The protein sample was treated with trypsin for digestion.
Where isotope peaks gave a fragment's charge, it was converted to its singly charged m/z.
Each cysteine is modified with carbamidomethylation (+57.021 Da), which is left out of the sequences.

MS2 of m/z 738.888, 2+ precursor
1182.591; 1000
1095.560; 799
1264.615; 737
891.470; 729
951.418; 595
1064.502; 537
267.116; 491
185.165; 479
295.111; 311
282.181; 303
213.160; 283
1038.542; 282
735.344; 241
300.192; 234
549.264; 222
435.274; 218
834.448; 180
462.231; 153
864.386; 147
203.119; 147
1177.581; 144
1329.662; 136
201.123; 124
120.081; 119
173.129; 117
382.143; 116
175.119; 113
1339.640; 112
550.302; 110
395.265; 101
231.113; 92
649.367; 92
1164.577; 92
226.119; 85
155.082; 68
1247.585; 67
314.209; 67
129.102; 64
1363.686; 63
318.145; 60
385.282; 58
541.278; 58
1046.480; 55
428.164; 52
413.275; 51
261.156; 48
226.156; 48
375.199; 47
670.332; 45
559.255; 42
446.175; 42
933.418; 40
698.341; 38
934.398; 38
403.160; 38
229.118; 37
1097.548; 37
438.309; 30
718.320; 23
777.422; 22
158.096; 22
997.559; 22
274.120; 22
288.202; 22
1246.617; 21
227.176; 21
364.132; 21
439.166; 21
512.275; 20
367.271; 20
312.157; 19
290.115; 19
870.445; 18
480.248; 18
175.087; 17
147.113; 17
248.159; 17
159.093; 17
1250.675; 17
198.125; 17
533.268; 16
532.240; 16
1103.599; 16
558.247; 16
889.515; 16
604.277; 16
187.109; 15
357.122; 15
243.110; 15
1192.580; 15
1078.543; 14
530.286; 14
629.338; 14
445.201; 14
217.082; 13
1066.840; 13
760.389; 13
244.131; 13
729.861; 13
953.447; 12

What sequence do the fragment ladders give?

The 2+ precursor at m/z 738.888 corresponds to a neutral mass of 1475.761 Da.

The y series goes from the C-terminus, and its starting value is water plus a proton (19.018):
y1 147.113: +128.095 = K
y2 261.156: +114.043 = N
y3 375.199: +114.043 = N
y4 462.231: +87.032 = S
y5 549.264: +87.033 = S
y6 735.344: +186.080 = W
y7 864.386: +129.042 = E
y8 951.418: +87.032 = S
y9 1064.502: +113.084 = L/I
y10 1177.581: +113.079 = L/I
y11 1264.615: +87.034 = S
y12 1363.686: +99.071 = V
From the last y ion up to MH+: 113.08 = L/I

b series | from N-terminus | start H+ (1.007):
b2 213.160: +212.153 = tentatively L/I + V, order unknown
b3 300.192: +87.032 = S
b4 413.275: +113.083 = L/I

The matching sequence is IVSILSEWSSNNK, which has a calculated mass of 1475.762 Da. Telling L from I takes more than these masses.

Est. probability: 0.99
Annotation: {"y1": 147.113, "y2": 261.156, "y3": 375.199, "y4": 462.231, "y5": 549.264, "y6": 735.344, "y7": 864.386, "y8": 951.418, "y9": 1064.502, "y10": 1177.581, "y11": 1264.615, "y12": 1363.686, "b2": 213.160, "b3": 300.192, "b4": 413.275, "y1-H2O": 129.102, "y2-NH3": 244.131, "y4-NH3": 445.201, "y5-NH3": 532.240, "y6-NH3": 718.320, "y8-NH3": 934.398, "y11-H2O": 1246.617, "y11-NH3": 1247.585, "b3-H2O": 282.181, "b4-H2O": 395.265, "a2": 185.165, "a4": 385.282, "internal SI-CO": 173.129, "internal VS": 187.109, "internal SI": 201.123, "internal SE": 217.082, "internal IL": 227.176, "internal WS": 274.120, "internal SIL": 314.209, "internal SEW": 403.160, "imm W": 159.093}